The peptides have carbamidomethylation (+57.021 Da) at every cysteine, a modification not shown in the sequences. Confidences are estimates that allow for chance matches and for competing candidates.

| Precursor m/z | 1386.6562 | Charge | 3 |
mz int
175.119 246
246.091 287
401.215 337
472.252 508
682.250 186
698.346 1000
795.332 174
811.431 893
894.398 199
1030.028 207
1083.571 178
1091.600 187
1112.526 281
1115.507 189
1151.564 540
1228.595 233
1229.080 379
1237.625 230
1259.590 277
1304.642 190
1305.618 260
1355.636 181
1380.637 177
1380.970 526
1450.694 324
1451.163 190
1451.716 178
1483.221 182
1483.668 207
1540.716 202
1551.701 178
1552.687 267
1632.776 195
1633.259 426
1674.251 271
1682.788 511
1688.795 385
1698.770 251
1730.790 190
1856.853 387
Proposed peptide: MNYSDAIVWLKEHDVKKEDGTFYEFGEDIPEAPER (prob. 99%)
Mods: none
Formula: C187H273N45O61S
Monoisotopic mass: 4156.9364 Da
Error: +2.5 ppm
Matched intensity: 64%
Backbone bonds with an ion: 16 of 34
Protein: Asparagine--tRNA ligase, cytoplasmic (NARS1, O43776)
Residues: 391-425
Order not shown by the fragments: M1-N2, Y3-A6, W9-E12, H13-D14, V15-D19, G20-T21, Y23-E24, G26-D28, P30-E31, P33-E34
Assigned peaks:
y1 +R 175.119
y3 +PE 401.215
y4 +A 472.252
y6 +PE 698.346
y7 +I 811.431
y10 +GED 1112.526
y11 +F 1259.590
y13 +YE 1551.701
y14 +F 1698.770
y16 +GT 1856.853
y21++ 1228.595
y27++ 1632.776
b2 +MN 246.091
b6 682.250
b7 +I 795.332
b8 +V 894.398
b12 1450.694
b19++ 1151.564
b28++ 1674.251
b29++ +I 1730.790
b11-NH3 1304.642
precursor-H2O+++ 1380.637
precursor-NH3+++ 1380.970

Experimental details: The sample was taken from Homo sapiens. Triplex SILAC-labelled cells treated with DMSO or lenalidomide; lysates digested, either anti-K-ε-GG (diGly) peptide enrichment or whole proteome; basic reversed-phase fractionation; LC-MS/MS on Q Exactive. Sample details: extract: whole proteome; method: triplex SILAC (light/medium/heavy), basic reversed-phase fractionation, Q Exactive; silac mix: light DMSO, medium lenalidomide 1 uM, heavy lenalidomide 10 uM; fraction: 08. Digestion of the proteins employed trypsin. The data were collected using HCD fragmentation.